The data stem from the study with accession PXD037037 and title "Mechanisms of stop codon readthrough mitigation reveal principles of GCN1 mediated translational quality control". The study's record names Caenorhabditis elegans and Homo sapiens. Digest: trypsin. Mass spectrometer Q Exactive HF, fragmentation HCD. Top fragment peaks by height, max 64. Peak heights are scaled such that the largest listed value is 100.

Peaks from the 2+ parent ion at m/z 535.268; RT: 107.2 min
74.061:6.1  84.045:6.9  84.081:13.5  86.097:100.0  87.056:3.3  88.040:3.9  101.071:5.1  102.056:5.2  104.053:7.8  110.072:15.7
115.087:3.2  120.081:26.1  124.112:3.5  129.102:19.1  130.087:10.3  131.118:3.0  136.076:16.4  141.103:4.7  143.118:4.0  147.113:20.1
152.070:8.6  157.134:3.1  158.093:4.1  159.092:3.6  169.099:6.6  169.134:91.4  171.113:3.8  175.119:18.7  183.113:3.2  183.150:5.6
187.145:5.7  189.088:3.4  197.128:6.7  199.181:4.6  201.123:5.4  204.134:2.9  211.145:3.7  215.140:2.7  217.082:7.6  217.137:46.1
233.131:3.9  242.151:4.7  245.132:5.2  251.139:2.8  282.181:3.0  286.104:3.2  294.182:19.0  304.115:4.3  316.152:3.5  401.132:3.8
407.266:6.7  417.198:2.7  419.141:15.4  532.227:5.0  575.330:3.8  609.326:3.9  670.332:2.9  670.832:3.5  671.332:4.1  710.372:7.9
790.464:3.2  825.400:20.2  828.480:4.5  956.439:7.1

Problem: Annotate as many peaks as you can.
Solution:
immonium T 74.061
immonium K-17 84.081
immonium L/I 86.097
immonium D 88.040
immonium M 104.053
immonium F 120.081
y_1-18 129.102
y_1-17 130.087
y_1 147.113
int(TS) 189.088
int(DT) 217.082
a_2 217.137
b_2 245.132
int(DTS-18) 286.104
y_2 294.182
int(DTS) 304.115
int(SDL) 316.152
y_3 407.266
int(TSDL) 417.198
int(DTSD) 419.141
y_5 609.326
y_6 710.372
y_7 825.400
y_8 956.439

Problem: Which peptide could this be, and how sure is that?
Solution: LMDTSDLFK, 99%

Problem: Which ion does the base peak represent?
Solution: mz=86.097; ion=immonium L/I; description=the immonium ion of leucine or isoleucine

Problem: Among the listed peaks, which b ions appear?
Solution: b2.

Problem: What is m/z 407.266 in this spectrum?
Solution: The peak at m/z 407.266 is the ion y_3, which here means the last 3 residues (LFK), charge 1+.